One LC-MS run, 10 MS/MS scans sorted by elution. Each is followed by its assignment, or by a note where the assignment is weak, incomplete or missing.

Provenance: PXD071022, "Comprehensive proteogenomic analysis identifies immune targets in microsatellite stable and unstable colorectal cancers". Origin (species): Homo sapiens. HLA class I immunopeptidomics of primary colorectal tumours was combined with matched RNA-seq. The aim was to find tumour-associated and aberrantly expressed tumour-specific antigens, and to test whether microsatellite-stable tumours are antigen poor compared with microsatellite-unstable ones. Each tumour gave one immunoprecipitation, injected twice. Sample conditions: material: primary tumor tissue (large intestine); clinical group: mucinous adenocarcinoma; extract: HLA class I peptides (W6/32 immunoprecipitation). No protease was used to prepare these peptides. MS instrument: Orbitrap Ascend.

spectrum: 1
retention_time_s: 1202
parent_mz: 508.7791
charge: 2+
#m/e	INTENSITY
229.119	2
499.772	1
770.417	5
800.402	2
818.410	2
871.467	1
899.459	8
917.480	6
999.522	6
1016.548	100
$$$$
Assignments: 917.480 y8, 229.119 b2 +VE, 800.402 b7, 899.459 b8 +V, 770.417 y7-H2O, 499.772 prec-H2O^2, 1016.548 prec
Candidate sequences: {"VEESELLVV": "90%"}
Formula: C45H77N9O17
Cleavages seen: 4 of 8

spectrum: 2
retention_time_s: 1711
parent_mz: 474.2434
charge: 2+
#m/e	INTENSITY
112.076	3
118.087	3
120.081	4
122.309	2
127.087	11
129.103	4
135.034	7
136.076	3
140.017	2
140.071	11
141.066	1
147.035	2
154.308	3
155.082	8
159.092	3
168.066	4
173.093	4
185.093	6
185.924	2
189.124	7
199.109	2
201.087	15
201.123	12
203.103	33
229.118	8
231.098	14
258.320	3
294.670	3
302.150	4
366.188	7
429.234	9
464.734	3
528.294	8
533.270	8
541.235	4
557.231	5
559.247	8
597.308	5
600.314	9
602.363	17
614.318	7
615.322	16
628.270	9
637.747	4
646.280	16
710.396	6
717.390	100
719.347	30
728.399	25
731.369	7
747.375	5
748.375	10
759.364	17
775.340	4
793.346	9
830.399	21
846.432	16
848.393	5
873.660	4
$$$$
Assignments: 118.087 y1 +V, 189.124 y2 +A, 602.363 y6, 717.390 y7 +D, 846.432 y8 +E, 231.098 b2 +TE, 559.247 b5 +DGR, 759.364 b7 +TV, 830.399 b8 +A, 541.235 b5-H2O, 203.103 a2, 731.369 a7, 201.123 TV internal
Candidate sequences: {"TEDGRTVAV": "99%"}
Formula: C38H66N12O16
Cleavages seen: 6 of 8
Protein match: PWWP domain-containing protein 2B (PWWP2B, Q6NUJ5)
Protein's organism: Homo sapiens

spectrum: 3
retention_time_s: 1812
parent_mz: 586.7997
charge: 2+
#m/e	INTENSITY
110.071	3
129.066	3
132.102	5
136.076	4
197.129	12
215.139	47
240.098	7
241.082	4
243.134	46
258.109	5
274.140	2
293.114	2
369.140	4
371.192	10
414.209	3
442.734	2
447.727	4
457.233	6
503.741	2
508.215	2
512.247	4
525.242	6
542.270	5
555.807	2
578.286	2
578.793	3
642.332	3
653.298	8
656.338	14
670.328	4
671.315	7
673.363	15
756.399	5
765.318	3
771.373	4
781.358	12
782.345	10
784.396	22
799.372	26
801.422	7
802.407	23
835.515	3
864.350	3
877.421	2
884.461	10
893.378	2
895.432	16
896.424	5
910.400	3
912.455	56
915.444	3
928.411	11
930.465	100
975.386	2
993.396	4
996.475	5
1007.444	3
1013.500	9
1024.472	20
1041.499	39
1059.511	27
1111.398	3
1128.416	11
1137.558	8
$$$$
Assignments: 132.102 y1 +I, 673.363 y5, 802.407 y6 +E, 930.465 y7 +Q, 1059.511 y8 +E, 243.134 b2 +LE, 371.192 b3 +Q, 656.338 b5 +ER, 784.396 b6 +Q, 912.455 b7 +Q, 1041.499 b8 +E, 895.432 b7-NH3, 447.727 b7-H2O^2, 1024.472 b8-NH3, 512.247 b8-H2O^2, 215.139 a2, 756.399 a6, 884.461 a7, 1013.500 a8, 578.286 prec-NH3^2, 240.098 EQ-H2O internal, 258.109 EQ internal, 414.209 QER internal, 542.270 QERQ internal
Candidate sequences: {"LEQERQQEI": "95%"}
Formula: C48H81N15O19
Cleavages seen: 8 of 8
Protein match: Splicing factor 3B subunit 2 (SF3B2, Q13435)
Protein's organism: Homo sapiens

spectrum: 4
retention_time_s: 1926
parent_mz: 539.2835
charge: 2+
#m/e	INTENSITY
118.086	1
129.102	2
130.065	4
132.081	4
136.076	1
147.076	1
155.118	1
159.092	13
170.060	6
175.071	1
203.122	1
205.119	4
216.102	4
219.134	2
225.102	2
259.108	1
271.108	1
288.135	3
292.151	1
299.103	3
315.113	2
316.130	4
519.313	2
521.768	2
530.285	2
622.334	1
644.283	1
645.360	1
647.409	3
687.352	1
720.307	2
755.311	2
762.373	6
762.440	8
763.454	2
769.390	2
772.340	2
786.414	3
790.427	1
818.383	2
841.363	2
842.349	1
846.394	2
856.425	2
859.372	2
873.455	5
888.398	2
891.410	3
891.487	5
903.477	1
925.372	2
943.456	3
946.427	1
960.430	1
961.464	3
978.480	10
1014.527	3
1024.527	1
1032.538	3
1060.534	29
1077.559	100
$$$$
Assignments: 118.086 y1 +V, 205.119 y2 +S, 292.151 y3 +S, 519.313 y5 +KV, 647.409 y6 +K, 762.440 y7 +D, 891.487 y8 +E, 316.130 b2 +WE, 687.352 b5 +DKK, 786.414 b6 +V, 873.455 b7 +S, 769.390 b6-NH3, 856.425 b7-NH3, 943.456 b8-NH3, 288.135 a2, 530.285 prec-H2O^2, 1077.559 prec, 159.092 imm W
Candidate sequences: {"WEDKKVSSV": "99%"}
Formula: C48H76N12O16
Cleavages seen: 8 of 8
Protein match: Protein DOP1A (DOP1A, Q5JWR5)
Protein's organism: Homo sapiens
Probably co-isolated: WEGRDQSTV, charge 2, m/z 539.25; its peaks: 219.134 y2, 644.283 b5, 762.373 y7, 772.340 b6, 859.372 b7

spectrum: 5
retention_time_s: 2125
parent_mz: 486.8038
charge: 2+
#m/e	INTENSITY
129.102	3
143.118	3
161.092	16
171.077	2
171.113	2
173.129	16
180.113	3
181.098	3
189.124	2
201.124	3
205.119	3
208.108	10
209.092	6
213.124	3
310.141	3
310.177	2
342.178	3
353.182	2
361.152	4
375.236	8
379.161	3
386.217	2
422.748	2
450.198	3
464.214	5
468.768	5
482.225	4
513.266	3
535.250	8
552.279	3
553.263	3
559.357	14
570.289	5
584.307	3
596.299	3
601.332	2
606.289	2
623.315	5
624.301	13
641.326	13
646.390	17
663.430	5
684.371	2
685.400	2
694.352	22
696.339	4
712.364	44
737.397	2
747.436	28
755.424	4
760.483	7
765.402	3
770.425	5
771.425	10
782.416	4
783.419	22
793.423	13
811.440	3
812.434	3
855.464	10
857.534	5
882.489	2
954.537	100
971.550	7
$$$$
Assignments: 213.124 y2 +PP, 310.177 y3 +P, 663.430 b6, 760.483 b7 +P, 857.534 b8 +P
Candidate sequences: {"RLKPAPPPP": "50%", "KPRLPAPPP": "10%", "none of these": "40%"}
Different peptides fit this precursor.

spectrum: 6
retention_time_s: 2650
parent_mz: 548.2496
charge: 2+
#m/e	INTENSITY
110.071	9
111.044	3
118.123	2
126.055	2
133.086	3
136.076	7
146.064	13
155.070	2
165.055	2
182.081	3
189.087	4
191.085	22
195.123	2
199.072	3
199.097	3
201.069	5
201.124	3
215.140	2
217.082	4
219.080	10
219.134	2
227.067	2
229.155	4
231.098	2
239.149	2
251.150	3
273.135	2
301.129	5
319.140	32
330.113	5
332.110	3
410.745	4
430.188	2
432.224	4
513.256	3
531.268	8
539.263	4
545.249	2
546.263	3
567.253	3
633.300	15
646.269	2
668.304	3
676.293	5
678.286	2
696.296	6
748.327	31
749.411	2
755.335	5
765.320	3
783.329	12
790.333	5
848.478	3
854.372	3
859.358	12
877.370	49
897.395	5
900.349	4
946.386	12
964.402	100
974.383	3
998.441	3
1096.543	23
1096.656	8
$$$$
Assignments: 219.134 y2 +SI, 545.249 b4, 676.293 b5 +M, 790.333 b6 +N, 877.370 b7 +S, 964.402 b8 +S, 201.124 y2-H2O, 859.358 b7-H2O, 430.188 b7-H2O^2, 946.386 b8-H2O
Candidate sequences: {"REQMMNSSI": "98%"}
Formula: C42H74N14O16S2
Cleavages seen: 5 of 8
Protein match: Disks large homolog 1 (DLG1, Q12959)
Protein's organism: Homo sapiens

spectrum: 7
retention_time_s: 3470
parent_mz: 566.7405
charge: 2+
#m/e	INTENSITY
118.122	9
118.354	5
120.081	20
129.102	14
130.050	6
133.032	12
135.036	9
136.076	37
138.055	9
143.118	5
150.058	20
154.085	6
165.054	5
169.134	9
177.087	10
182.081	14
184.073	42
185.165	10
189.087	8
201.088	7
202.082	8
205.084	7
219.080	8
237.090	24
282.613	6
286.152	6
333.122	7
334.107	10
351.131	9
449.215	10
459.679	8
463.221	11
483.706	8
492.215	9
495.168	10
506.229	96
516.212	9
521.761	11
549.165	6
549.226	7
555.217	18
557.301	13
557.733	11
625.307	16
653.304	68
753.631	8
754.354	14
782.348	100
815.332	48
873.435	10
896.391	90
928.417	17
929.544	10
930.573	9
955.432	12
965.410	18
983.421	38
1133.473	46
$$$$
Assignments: 150.058 y1 +M, 237.090 y2 +S, 351.131 y3 +N, 286.152 b2 +RE, 449.215 b3 +Y, 653.304 b5 +GF, 782.348 b6 +E, 896.391 b7 +N, 983.421 b8 +S, 492.215 b8^2, 219.080 y2-H2O, 333.122 y3-H2O, 334.107 y3-NH3, 965.410 b8-H2O, 483.706 b8-NH3^2, 625.307 a5, 754.354 a6, 955.432 a8, 557.733 prec-H2O^2, 184.073 NS-H2O internal, 202.082 NS internal, 120.081 imm F, 136.076 imm Y
Candidate sequences: {"REYGFENSM": "99%"}
Formula: C48H69N13O17S
Cleavages seen: 6 of 8
Protein match: Synaptotagmin-like protein 5 (SYTL5, Q8TDW5)
Protein's organism: Homo sapiens

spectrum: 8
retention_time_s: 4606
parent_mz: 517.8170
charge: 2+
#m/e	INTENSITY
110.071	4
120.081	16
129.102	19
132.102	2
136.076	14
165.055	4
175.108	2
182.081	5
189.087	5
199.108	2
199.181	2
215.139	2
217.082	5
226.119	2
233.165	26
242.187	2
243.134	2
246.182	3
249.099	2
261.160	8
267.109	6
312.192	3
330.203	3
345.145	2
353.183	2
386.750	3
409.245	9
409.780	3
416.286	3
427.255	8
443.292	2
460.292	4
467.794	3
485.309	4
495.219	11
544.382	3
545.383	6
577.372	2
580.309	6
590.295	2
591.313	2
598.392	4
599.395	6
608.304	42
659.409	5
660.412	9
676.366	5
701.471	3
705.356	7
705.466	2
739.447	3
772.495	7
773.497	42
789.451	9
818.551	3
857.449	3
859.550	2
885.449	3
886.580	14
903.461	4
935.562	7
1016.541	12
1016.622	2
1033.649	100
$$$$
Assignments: 246.182 y2 +KV, 577.372 y5 +FAL, 705.466 y6 +K, 818.551 y7 +I, 409.780 y7^2, 217.082 b2 +SE, 676.366 b6, 789.451 b7 +L, 189.087 a2, 120.081 imm F
Candidate sequences: {"SEIKFALKV": "90%"}
Formula: C49H83N11O13
Cleavages seen: 5 of 8
Protein match: Hepatoma-derived growth factor-related protein 2 (HDGFL2, Q7Z4V5)
Protein's organism: Homo sapiens
Probably co-isolated: HEIDLPPTI, charge 2, m/z 517.78; its peaks: 132.102 y1, 267.109 b2, 330.203 y3, 427.255 y4, 495.219 b4, 608.304 b5, 705.356 b6, 903.461 b8

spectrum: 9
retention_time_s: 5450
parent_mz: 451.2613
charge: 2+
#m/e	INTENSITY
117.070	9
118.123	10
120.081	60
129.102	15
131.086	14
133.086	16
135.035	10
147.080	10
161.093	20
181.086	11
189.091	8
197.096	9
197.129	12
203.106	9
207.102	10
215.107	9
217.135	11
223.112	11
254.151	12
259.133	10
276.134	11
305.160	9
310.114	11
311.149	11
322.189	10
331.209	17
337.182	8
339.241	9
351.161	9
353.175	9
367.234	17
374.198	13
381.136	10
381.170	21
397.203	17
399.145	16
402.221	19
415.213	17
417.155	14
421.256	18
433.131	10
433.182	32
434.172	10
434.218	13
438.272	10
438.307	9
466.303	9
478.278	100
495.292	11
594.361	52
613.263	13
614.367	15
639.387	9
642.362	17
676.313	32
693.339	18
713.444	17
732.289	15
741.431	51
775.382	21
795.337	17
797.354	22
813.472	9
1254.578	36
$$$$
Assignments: 161.093 y2 +AA, 197.129 b2 +VP, 466.303 b5 +VGI, 594.361 b7 +AG, 741.431 b8 +F, 438.307 a5, 120.081 imm F
Candidate sequences: {"VPVGIAGFAA": "90%"}
Formula: C43H68N10O11
Cleavages seen: 4 of 9
Protein match: HIG1 domain family member 1A, mitochondrial (HIGD1A, Q9Y241)
Protein's organism: Homo sapiens

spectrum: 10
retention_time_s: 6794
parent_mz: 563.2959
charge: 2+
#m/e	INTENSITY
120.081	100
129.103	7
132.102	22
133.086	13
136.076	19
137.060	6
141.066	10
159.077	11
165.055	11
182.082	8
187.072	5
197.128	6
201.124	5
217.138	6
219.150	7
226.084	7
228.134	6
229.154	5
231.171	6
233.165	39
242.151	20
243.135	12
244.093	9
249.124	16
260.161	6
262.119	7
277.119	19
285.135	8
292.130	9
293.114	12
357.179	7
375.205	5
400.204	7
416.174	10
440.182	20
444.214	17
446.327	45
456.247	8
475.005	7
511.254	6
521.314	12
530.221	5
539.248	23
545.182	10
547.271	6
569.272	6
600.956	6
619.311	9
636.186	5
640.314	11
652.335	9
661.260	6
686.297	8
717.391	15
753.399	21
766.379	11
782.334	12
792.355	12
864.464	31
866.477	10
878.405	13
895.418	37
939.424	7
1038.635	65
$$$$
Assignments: 132.102 y1 +I, 231.171 y2 +V, 277.119 b2 +FE, 440.182 b3 +Y, 539.248 b4 +V, 652.335 b5 +I, 766.379 b6 +N, 895.418 b7 +E, 456.247 y4-H2O, 249.124 a2, 511.254 a4, 357.179 INE internal, 120.081 imm F, 136.076 imm Y
Candidate sequences: {"FEYVINEVI": "99%"}
Formula: C54H80N10O16
Cleavages seen: 7 of 8
Protein match: DDB1- and CUL4-associated factor 15 (DCAF15, Q66K64)
Protein's organism: Homo sapiens
Probably co-isolated: GEFNMFHMI, charge 2, m/z 563.25; its peaks: 187.072 b2, 400.204 y3, 547.271 y4, 792.355 y6, 939.424 y7